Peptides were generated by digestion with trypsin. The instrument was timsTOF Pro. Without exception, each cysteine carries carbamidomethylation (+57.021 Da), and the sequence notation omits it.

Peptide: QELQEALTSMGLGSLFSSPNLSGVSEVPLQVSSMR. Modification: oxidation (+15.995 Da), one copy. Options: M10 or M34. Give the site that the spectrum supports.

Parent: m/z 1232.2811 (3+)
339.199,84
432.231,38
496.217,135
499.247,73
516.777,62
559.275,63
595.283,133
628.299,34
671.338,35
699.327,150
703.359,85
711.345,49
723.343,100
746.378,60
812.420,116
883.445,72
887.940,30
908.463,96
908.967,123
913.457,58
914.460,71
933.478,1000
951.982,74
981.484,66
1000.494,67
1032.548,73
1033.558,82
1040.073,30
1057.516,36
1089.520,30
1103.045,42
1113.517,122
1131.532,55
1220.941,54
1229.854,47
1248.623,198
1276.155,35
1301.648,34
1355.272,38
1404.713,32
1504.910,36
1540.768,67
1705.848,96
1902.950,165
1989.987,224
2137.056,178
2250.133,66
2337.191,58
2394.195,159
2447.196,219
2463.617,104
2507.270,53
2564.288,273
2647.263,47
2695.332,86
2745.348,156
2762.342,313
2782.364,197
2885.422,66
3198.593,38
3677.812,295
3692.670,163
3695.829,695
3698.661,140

Site assignment: M34 (QELQEALTSMGLGSLFSSPNLSGVSEVPLQVSSM[Oxidation]R). M34, not M10, is consistent with y8 at 933.478, y25 at 2564.288 and b27 at 2762.342.

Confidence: secure
Fragment ions:
339.199,PLQ internal
496.217,y4
499.247,b4
516.777,y9++
595.283,y5
628.299,b5
671.338,a6
699.327,b6
723.343,y6
746.378,y14++
812.420,b7
908.463,y17++
908.967,y17++ iso1
913.457,b8
933.478,y8
951.982,y18++
1000.494,b9
1032.548,y9
1033.558,y9 iso1
1113.517,b10-H2O
1131.532,b10
1248.623,y11
1301.648,b12
1404.713,y13
1540.768,b15-H2O
1705.848,b16
1902.950,y18
1989.987,y19
2137.056,y20
2250.133,y21
2337.191,y22
2394.195,y23
2447.196,b24
2507.270,y24
2564.288,y25
2695.332,y26
2745.348,b27-NH3
2762.342,b27
2782.364,y27